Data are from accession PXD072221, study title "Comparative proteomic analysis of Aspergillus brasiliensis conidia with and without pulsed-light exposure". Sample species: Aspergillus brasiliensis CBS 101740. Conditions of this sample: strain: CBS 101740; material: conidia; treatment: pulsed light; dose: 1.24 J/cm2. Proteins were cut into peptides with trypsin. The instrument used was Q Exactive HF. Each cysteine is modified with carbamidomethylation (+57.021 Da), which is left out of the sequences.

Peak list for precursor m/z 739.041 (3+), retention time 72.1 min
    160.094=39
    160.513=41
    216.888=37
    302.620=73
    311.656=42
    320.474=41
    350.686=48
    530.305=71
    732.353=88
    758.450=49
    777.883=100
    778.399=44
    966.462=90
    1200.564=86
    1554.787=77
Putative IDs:
- GVYDLLPEKSFSFSDVQQR 0.90
Elemental formula: C100H151N25O32; Monoisotopic mass: 2214.0957 Da; Intensity explained: 47%; Bonds covered: 5 of 18; Observed mass: 2214.101 Da; Stretches of unproven order: G1-L6, P7-K9, S10-F11, S12-F13, S14-D15, V16-R19
Annotation: 530.305 = y4; 732.353 = y6 +SD; 966.462 = y8 +SF; 1200.564 = y10 +SF; 777.883 = y13^2 +PEK